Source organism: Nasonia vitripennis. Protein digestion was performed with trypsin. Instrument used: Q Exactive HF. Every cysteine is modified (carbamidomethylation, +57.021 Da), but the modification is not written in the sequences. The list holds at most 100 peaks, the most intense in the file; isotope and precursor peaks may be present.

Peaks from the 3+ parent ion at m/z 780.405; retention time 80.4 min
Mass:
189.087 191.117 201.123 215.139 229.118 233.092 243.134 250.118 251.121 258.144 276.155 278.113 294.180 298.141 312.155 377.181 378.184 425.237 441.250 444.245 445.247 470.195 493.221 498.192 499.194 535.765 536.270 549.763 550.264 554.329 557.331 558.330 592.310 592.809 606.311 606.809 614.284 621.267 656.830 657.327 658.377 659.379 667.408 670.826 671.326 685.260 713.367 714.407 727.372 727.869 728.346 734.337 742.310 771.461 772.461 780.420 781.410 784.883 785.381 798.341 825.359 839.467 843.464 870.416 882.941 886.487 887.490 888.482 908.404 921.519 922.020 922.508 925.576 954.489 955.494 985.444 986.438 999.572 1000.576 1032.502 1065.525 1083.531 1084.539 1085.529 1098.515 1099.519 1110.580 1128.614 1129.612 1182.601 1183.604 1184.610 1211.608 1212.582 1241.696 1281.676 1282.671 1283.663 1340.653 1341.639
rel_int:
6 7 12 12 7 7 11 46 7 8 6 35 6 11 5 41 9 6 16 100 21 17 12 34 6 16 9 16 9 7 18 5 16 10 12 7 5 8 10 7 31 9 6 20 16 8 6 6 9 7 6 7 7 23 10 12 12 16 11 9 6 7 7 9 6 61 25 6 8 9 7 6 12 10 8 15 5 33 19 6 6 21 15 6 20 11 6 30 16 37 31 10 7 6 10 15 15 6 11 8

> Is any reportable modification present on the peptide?
No, nothing to report.

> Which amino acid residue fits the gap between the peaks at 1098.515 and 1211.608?
That is a gap of 113.093, so it matches leucine or isoleucine (L/I) (residue mass 113.084).

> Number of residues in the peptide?
It has 21 residues.

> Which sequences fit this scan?
TSDGHPFKDILEIDLTLPAEK (0.90)

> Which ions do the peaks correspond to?
m/z 189.087: b2
m/z 201.123: internal DI-CO
m/z 215.139: internal LT
m/z 229.118: internal DI
m/z 243.134: internal LE
m/z 258.144: y2-H2O
m/z 276.155: y2
m/z 298.141: internal PAE
m/z 444.245: y4
m/z 445.247: y4 iso1
m/z 470.195: a5
m/z 493.221: b9++
m/z 498.192: b5
m/z 499.194: b5 iso1
m/z 549.763: b10++
m/z 550.264: b10++ iso1
m/z 557.331: y5
m/z 558.330: y5 iso1
m/z 606.311: b11++
m/z 606.809: b11++ iso1
m/z 658.377: y6
m/z 659.379: y6 iso1
m/z 670.826: b12++
m/z 671.326: b12++ iso1
m/z 727.372: b13++
m/z 727.869: b13++ iso1
m/z 742.310: b7
m/z 771.461: y7
m/z 772.461: y7 iso1
m/z 784.883: b14++
m/z 785.381: b14++ iso1
m/z 870.416: b8
m/z 882.941: b16-H2O++
m/z 886.487: y8
m/z 887.490: y8 iso1
m/z 921.519: y16++
m/z 922.020: y16++ iso1
m/z 985.444: b9
m/z 999.572: y9
m/z 1000.576: y9 iso1
m/z 1098.515: b10
m/z 1099.519: b10 iso1
m/z 1110.580: y20-H2O++
m/z 1128.614: y10
m/z 1129.612: y10 iso1
m/z 1183.604: a11
m/z 1184.610: a11 iso1
m/z 1211.608: b11
m/z 1241.696: y11
m/z 1340.653: b12